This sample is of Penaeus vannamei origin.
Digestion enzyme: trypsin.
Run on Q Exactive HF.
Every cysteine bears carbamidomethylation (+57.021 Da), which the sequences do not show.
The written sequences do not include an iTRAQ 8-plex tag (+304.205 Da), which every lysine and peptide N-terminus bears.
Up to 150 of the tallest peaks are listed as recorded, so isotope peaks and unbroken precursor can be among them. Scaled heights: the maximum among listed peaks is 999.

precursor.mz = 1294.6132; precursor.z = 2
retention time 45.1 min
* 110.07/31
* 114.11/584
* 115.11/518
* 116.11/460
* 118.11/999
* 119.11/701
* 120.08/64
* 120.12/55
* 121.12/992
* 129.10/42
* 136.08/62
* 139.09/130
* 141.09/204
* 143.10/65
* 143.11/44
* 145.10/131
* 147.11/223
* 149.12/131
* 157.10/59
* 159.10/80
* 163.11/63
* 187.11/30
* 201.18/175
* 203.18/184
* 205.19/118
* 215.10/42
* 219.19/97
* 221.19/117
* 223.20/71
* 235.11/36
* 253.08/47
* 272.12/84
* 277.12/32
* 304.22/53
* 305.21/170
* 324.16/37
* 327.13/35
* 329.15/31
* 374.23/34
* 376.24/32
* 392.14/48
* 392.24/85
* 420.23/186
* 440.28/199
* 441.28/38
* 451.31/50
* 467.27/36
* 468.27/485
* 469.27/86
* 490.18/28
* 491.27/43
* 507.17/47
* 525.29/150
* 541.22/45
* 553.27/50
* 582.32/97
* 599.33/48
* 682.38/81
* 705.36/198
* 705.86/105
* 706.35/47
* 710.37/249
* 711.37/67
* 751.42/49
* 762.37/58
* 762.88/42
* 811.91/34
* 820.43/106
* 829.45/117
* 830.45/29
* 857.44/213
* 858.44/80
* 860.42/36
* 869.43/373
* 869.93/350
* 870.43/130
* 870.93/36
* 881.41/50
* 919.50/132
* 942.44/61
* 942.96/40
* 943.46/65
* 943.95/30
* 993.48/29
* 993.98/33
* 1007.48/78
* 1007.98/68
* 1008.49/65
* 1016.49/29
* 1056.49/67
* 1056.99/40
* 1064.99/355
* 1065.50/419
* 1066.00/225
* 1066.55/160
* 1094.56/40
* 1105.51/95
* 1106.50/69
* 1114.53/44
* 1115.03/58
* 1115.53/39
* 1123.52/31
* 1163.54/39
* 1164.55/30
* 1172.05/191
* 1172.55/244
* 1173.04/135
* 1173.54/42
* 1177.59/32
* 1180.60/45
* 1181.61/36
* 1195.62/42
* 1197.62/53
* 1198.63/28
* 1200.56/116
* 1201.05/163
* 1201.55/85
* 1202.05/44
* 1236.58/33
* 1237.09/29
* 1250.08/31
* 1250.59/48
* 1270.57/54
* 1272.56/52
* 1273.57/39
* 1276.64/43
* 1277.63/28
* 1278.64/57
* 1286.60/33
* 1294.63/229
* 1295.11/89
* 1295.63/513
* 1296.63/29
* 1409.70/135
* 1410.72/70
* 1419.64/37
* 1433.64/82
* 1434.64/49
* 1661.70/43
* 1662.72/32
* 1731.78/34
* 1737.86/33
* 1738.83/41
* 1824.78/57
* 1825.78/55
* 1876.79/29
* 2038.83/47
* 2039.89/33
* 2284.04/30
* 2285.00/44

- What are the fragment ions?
  y16 at 1731.78; b1 +Y at 468.27; b2 +G at 525.29; b3 +G at 582.32; b4 +Q at 710.37; b5 +F at 857.44; b8 +PSR at 1197.62; b10 +PD at 1409.70; b10^2 at 705.36; b11^2 +N at 762.37; b12^2 +V at 811.91; b13 +D at 1737.86; b13^2 at 869.43; b14^2 +F at 942.96; b15^2 +E at 1007.48; b16^2 +D at 1064.99; b17^2 +V at 1114.53; b18^2 +D at 1172.05; b19^2 +G at 1200.56; b20^2 +V at 1250.08; b8-NH3 at 1180.60; b13-H2O^2 at 860.42; b16-NH3^2 at 1056.49; b17-H2O^2 at 1105.51; b18-NH3^2 at 1163.54; a1 at 440.28; a4 at 682.38; a5 at 829.45; internal GV-CO at 129.10; internal GV at 157.10; internal VD-CO at 187.11; internal VD at 215.10; internal VDG at 272.12; internal FE at 277.12; internal PDN at 327.13; internal DNV at 329.15; internal DFE at 392.14; internal DFED at 507.17; internal PDNVD at 541.22; internal PSRPD at 553.27; Imm-Y at 136.08; tag reporter at 114.11; tag reporter at 115.11; tag reporter at 116.11; tag reporter at 118.11; tag reporter at 119.11; tag reporter at 120.12; tag reporter at 121.12; a1 M+1 at 441.28; b1 M+1 at 469.27; b10^2 M+1 at 705.86; b10^2 M+2 at 706.35; b4 M+1 at 711.37; b11^2 M+1 at 762.88; a5 M+1 at 830.45; b5 M+1 at 858.44; b13^2 M+1 at 869.93; b13^2 M+2 at 870.43; b13^2 M+3 at 870.93; b14^2 M+1 at 943.46; b15^2 M+1 at 1007.98; b15^2 M+2 at 1008.49; b16-NH3^2 M+1 at 1056.99; b16^2 M+1 at 1065.50; b16^2 M+2 at 1066.00; b17^2 M+1 at 1115.03; b17^2 M+2 at 1115.53; b18^2 M+1 at 1172.55; b18^2 M+2 at 1173.04; b18^2 M+3 at 1173.54; b8-NH3 M+1 at 1181.61; b8 M+1 at 1198.63; b19^2 M+1 at 1201.05; b19^2 M+2 at 1201.55; b19^2 M+3 at 1202.05; b10 M+1 at 1410.72

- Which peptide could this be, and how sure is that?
  YGGQFPSRPDNVDFEDVDGVA [very high]

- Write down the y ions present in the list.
  y16.

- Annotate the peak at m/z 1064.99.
  At m/z 1064.99: b16^2, corresponding to the first 16 residues (YGGQFPSRPDNVDFED), charge 2+.

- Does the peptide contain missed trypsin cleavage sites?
  The peptide contains none.